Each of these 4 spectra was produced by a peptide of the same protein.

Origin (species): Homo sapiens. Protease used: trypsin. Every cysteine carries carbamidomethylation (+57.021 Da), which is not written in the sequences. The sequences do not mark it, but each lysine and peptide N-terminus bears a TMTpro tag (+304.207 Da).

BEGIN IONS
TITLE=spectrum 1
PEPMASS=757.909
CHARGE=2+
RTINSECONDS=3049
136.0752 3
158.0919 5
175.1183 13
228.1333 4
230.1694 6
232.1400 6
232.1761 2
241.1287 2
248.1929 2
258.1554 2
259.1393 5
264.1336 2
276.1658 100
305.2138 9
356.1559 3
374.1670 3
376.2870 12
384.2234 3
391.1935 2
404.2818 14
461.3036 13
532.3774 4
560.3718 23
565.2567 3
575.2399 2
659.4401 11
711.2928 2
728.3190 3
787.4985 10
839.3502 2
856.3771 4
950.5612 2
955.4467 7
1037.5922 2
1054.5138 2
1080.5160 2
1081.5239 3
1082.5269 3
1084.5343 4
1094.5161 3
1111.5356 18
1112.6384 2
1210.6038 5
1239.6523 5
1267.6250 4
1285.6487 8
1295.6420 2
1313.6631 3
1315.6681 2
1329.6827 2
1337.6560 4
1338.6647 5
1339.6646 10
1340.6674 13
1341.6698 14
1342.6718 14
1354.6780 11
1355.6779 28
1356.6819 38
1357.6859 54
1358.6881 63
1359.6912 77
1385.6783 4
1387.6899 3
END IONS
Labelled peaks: 175.1183 y1, 276.1658 y2, 391.1935 y3, 565.2567 y5, 728.3190 y6, 856.3771 y7, 955.4467 y8, 1054.5138 y9, 1111.5356 y10, 404.2818 b1, 461.3036 b2, 560.3718 b3, 659.4401 b4, 787.4985 b5, 950.5612 b6, 1037.5922 b7, 1239.6523 b9, 158.0919 y1-NH3, 258.1554 y2-H2O, 259.1393 y2-NH3, 374.1670 y3-NH3, 711.2928 y6-NH3, 839.3502 y7-NH3, 1094.5161 y10-NH3, 376.2870 a1, 532.3774 a3, 228.1333 internal VQ, 384.2234 internal GVVQ, 136.0752 imm. Y, 305.2138 intact tag
ID: VGVVQYSSDTR
Probability correct: 0.99

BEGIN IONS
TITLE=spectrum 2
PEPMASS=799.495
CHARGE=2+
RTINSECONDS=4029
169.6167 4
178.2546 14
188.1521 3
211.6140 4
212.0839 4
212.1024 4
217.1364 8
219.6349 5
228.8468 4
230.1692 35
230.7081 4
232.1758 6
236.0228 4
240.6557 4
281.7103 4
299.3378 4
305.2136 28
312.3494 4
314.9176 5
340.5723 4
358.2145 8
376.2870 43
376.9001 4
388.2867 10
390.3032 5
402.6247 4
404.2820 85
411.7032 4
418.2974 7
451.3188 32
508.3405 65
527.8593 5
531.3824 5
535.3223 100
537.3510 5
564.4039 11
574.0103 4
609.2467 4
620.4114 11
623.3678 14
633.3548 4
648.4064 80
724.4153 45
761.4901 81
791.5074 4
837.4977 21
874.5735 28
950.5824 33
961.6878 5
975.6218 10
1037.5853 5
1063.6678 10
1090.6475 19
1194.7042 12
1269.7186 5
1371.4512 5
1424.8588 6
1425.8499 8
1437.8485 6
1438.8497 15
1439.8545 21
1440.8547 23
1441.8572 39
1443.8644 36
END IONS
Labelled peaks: 451.3188 y1, 508.3405 y2, 623.3678 y3, 724.4153 y4, 837.4977 y5, 950.5824 y6, 1063.6678 y7, 1194.7042 y8, 404.2820 b1, 535.3223 b2, 648.4064 b3, 761.4901 b4, 874.5735 b5, 975.6218 b6, 1090.6475 b7, 376.2870 a1, 620.4114 a3, 358.2145 internal MIL, 305.2136 intact tag
ID: VMILITDGK
Probability correct: 0.99

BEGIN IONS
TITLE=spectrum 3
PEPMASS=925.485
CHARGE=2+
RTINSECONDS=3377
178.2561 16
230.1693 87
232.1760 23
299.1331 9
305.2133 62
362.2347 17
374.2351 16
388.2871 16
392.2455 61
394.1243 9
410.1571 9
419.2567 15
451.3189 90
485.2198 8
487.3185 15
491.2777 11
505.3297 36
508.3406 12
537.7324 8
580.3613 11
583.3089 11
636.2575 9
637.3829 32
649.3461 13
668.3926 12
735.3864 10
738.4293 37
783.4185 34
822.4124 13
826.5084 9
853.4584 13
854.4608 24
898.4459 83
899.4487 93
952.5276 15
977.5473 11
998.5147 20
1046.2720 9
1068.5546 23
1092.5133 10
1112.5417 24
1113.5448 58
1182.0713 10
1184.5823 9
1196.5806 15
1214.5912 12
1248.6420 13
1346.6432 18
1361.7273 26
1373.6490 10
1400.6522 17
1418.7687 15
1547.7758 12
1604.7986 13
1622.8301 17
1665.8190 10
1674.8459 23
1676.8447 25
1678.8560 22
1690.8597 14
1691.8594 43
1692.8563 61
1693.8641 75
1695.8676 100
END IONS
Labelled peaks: 451.3189 y1, 580.3613 y2, 637.3829 y3, 738.4293 y4, 853.4584 y5, 952.5276 y6, 392.2455 b1, 505.3297 b2, 668.3926 b3, 783.4185 b4, 898.4459 b5, 1112.5417 b7, 487.3185 b2-H2O, 394.1243 internal YDD, 305.2133 intact tag, 899.4487 b5 iso1
ID: SLYDDVDTGEK
Probability correct: 0.99

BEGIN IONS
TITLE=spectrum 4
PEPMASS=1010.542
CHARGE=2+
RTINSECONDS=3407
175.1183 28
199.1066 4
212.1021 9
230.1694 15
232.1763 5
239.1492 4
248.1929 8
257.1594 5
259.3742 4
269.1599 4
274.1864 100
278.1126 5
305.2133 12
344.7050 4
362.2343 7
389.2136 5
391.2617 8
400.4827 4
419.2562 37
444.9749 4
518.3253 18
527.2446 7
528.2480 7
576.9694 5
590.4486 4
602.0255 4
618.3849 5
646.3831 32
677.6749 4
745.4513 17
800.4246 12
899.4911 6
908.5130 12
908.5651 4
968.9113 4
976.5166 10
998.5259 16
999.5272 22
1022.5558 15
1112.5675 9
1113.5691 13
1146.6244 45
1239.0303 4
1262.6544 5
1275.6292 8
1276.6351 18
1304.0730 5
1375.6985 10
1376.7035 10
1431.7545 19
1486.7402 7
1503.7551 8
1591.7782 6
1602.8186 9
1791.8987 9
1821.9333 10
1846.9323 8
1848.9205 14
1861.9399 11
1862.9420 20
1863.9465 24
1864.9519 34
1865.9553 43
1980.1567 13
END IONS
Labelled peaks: 175.1183 y1, 274.1864 y2, 389.2136 y3, 800.4246 y7, 998.5259 y9, 1112.5675 y10, 1275.6292 y11, 419.2562 b1, 518.3253 b2, 646.3831 b3, 745.4513 b4, 908.5130 b5, 1022.5558 b6, 1431.7545 b10, 257.1594 y2-NH3, 391.2617 a1, 618.3849 a3, 199.1066 internal PT, 212.1021 internal NP, 278.1126 internal YN, 527.2446 internal PNSLD, 305.2133 intact tag, 1113.5691 y10 iso1
ID: NVQVYNPTPNSLDVR
Probability correct: 0.99

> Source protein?
Collagen alpha-1(XII) chain (COL12A1, Q99715).